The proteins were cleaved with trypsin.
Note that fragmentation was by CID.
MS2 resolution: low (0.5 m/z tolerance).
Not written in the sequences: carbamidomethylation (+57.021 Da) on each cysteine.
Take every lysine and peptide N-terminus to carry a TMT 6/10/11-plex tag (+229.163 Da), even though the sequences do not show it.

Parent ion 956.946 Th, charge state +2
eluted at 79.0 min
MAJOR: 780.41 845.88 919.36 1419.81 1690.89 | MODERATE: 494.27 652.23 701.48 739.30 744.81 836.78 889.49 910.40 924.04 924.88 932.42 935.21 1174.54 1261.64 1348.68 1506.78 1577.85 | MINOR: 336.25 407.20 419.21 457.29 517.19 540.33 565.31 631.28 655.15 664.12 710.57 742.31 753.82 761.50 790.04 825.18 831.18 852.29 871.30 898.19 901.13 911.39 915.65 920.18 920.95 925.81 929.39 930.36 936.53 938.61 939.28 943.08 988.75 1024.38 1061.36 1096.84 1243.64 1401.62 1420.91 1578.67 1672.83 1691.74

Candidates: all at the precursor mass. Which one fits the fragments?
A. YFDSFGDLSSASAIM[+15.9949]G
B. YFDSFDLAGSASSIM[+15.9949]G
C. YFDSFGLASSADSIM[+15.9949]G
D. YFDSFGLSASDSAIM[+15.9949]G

YFDSFGDLSSASAIM[+15.9949]G, listed as A. A count of matched b and y ions gives 20 for A, 8 for B, 8 for C and 12 for D.

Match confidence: confident
Matched peaks: 336.25: y3, 407.20: y4, 494.27: y5, 540.33: b2, 565.31: y6, 652.23: y7, 739.30: y8, 742.31: b4, 889.49: b5, 1024.38: y11, 1174.54: b8, 1243.64: b9-18, 1261.64: b9, 1348.68: b10, 1401.62: b11-18, 1419.81: b11, 1420.91: b11 isotope, 1506.78: b12, 1577.85: b13, 1578.67: b13 isotope, 1672.83: b14-18, 1690.89: b14, 1691.74: b14 isotope